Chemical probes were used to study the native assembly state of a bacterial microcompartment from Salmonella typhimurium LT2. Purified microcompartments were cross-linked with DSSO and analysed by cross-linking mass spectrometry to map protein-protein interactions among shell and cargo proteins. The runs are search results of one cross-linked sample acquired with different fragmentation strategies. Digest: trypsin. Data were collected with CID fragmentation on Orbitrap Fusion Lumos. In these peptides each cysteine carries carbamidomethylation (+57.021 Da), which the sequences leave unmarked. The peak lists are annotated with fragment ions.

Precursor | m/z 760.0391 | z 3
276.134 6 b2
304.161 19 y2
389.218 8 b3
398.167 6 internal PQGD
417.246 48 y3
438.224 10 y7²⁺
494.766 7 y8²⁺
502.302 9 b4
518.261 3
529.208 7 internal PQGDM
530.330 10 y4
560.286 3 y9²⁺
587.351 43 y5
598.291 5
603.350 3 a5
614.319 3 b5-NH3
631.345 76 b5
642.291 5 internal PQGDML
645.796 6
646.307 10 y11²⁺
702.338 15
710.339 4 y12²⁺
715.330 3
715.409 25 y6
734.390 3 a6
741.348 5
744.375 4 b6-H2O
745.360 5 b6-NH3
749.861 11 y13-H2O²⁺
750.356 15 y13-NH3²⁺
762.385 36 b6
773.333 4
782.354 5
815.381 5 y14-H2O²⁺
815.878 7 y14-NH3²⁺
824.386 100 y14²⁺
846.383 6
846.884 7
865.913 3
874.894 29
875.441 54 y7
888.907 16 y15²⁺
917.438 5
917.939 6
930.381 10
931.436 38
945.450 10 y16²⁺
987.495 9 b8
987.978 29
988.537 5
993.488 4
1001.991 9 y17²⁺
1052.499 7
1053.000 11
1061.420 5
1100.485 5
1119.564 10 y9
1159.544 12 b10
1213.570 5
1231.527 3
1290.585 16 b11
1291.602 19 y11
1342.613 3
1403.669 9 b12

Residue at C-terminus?
Residue: arginine (R).

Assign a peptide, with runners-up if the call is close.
{"FQLLEMPQGDMLCQGLIER": "high, 99%"}

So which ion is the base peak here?
Peak at m/z 824.386, assigned y14²⁺: the last 14 residues (MPQGDMLCQGLIER), charge 2+.

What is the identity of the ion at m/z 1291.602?
For m/z 1291.602, the assignment is y11: the last 11 residues (GDMLCQGLIER), charge 1+.

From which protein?
Propionate kinase PduW (pduW, P74879, Salmonella typhimurium), residues 17 to 35 (shared; other genes: 6).

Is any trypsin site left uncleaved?
No missed cleavages.